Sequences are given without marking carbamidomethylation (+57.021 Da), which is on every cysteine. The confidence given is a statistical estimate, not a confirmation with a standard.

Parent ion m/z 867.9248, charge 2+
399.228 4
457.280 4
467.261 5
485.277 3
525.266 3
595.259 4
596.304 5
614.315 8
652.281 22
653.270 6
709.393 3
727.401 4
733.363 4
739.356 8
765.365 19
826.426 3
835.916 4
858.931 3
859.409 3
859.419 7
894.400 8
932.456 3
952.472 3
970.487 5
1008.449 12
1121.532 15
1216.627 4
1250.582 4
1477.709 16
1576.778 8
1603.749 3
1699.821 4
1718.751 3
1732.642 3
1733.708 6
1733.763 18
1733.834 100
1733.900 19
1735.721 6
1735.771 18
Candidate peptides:
1. ASVGGLEINEIGGM[Oxidation]M[Oxidation]PK, 99%
Modifications: oxidation on M14 and oxidation on M15
Precursor error: +1.3 ppm
Bonds covered: 9 of 16
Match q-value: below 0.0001
Order not shown by the fragments: A1-S2, G4-L6, G13-K17
Labelled peaks: 652.281 y6+, 765.365 y7+, 1477.709 y14+, 1121.532 y10+, 1008.449 y9+, 1576.778 y15+, 614.315 b7+, 894.400 y8+, 739.356 y14++, 596.304 b7-H2O+, 467.261 b6-H2O+, 970.487 b10+, 727.401 b8+, 595.259 y5+, 457.280 a6+, 1250.582 y11+, 485.277 b6+, 952.472 b10-H2O+, 859.409 prec-NH3++, 709.393 b8-H2O+

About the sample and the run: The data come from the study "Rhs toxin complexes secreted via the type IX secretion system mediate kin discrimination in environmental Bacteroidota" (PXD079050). Species: Chryseobacterium nematophagum. Sample details: material: culture supernatant (secreted proteins); time: overnight culture; extract: TCA precipitation. Peptides were generated by digestion with trypsin. These spectra were measured on timsTOF HT.